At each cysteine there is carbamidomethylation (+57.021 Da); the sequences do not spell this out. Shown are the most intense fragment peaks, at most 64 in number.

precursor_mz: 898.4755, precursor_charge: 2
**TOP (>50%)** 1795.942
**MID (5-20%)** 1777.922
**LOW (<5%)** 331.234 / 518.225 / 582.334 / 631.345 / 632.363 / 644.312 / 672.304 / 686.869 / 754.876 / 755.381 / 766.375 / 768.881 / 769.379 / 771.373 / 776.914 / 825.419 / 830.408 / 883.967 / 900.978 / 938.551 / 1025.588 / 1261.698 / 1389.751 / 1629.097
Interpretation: SGVYQHVSGSVLGGHAIK (prob. 0.99)
Chemical formula: C79H126N24O24
Monoisotopic mass: 1794.9377 Da
Explained intensity: 89%
Bond coverage: 10 of 17
Measured neutral mass: 1794.936 Da
Order not fixed by the main ion series: S1-V3, G9-L12, G13-H15
Peak labels: 331.234: y3; 518.225: b5-NH3; 582.334: y6; 631.345: y13(2+); 644.312: a6; 672.304: b6; 686.869: y14-NH3(2+); 768.881: b16(2+); 769.379: b16(2+) isotope; 771.373: b7; 776.914: y15(2+); 825.419: b17(2+); 938.551: y10; 1025.588: y11; 1261.698: y13; 1389.751: y14; 1795.942: precursor

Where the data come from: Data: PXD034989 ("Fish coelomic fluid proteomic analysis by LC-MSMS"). The proteins underwent trypsin digestion. What were the spectra measured on? timsTOF Pro.